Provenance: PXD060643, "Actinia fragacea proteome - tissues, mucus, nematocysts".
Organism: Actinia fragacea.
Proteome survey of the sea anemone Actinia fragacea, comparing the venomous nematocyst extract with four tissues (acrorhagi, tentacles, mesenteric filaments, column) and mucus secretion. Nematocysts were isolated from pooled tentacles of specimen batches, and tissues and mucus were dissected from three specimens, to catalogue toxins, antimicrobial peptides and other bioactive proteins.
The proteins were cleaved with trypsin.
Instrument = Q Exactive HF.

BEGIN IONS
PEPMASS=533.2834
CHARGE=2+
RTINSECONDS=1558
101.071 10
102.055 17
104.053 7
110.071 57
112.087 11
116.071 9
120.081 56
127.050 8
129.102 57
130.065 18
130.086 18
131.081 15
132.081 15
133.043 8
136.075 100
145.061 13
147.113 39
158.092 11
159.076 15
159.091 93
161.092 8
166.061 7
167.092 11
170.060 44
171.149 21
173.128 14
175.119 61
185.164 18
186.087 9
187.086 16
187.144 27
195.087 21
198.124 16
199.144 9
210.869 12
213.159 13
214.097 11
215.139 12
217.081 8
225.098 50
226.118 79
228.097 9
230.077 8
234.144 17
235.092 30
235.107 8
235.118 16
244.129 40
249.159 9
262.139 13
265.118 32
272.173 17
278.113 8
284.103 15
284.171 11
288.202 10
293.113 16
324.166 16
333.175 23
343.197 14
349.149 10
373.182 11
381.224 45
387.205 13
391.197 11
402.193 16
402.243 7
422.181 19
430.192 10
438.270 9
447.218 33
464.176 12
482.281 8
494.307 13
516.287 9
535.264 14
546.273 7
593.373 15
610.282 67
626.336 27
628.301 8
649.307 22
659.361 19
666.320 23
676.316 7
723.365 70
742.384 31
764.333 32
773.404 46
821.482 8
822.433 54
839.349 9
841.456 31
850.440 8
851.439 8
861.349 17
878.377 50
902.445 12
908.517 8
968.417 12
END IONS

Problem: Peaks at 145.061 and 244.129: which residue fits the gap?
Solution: They sit 99.068 apart, and that matches valine (V) (residue mass 99.068).

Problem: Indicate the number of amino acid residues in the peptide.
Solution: 10 amino acid residues.

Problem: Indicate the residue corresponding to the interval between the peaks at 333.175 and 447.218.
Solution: The difference is 114.043, which corresponds to asparagine (N), residue mass 114.043.

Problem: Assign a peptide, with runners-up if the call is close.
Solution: GSVVIYNADK - 99%

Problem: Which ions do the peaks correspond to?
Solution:
m/z 136.075: imm Y
m/z 226.118: b3-18
m/z 723.365: y6
m/z 610.282: y5
m/z 129.102: y1-18
m/z 822.433: y7
m/z 244.129: b3
m/z 147.113: y1
m/z 447.218: y4
m/z 333.175: y3
m/z 130.086: y1-17
m/z 343.197: b4
m/z 262.139: y2
m/z 145.061: b2
m/z 464.176: int(YNAD)
m/z 391.197: int(IYN)
m/z 430.192: y4-17
m/z 349.149: int(YNA)
m/z 438.270: b5-18
m/z 127.050: b2-18

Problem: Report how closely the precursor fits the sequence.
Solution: Calc. m/z 533.2824, error +1.9 ppm.

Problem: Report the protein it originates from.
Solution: Protein transport protein Sec31A (LOC116289901, A0A6P8HC51, Actinia tenebrosa), residues 96 to 105.